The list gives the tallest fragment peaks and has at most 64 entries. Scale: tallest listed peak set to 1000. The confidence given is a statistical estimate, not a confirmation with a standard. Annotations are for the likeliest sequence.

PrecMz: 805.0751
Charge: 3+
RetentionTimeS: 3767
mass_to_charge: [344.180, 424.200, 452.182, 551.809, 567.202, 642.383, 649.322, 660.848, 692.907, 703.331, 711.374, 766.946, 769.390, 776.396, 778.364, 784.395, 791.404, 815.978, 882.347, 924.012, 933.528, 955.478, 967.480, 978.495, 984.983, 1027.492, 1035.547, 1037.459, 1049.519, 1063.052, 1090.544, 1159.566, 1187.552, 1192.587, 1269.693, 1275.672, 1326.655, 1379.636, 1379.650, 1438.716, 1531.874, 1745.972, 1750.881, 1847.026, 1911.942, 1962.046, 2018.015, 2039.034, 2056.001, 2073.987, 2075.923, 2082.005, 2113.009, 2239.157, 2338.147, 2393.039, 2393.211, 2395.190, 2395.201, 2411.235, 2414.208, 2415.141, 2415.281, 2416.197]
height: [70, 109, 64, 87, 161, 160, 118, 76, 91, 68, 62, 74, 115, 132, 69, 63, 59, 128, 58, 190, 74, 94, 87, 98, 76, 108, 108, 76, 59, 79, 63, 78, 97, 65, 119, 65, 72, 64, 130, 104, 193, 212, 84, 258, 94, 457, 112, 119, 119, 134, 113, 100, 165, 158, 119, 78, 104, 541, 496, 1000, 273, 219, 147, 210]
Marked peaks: 642.383 (y_12^2) | 692.907 (y_13^2 +T) | 1531.874 (y_14 +F) | 815.978 (y_15^2 +V) | 1745.972 (y_16 +D) | 1847.026 (y_17 +T) | 924.012 (y_17^2) | 1962.046 (y_18 +D) | 1063.052 (y_19^2 +Y) | 2239.157 (y_20 +N) | 452.182 (b_4) | 567.202 (b_5 +D) | 882.347 (b_8 +TDV)
Sequence: SSNYDTDVFTPLIAKVEELSGK (confidence 0.90)
Modified residues: none
Elemental formula: C107H169N25O38
Mass error: -1.1 ppm
Bonds covered: 9 of 21
Protein match: Alanine--tRNA ligase (alaS, A0A3M7TJX7)
Residues: 250-271
Protein's organism: Chryseobacterium nematophagum
Precursor neutral mass: 2412.203 Da
Residues the ladder does not order: P11-K22

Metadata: The origin of the sample is Chryseobacterium nematophagum. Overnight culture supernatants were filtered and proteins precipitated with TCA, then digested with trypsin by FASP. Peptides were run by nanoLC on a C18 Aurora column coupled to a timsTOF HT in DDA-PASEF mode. Conditions of this sample: material: culture supernatant (secreted proteins); time: overnight culture; extract: TCA precipitation. The peptides come from proteins digested with trypsin. Instrument of acquisition: timsTOF HT.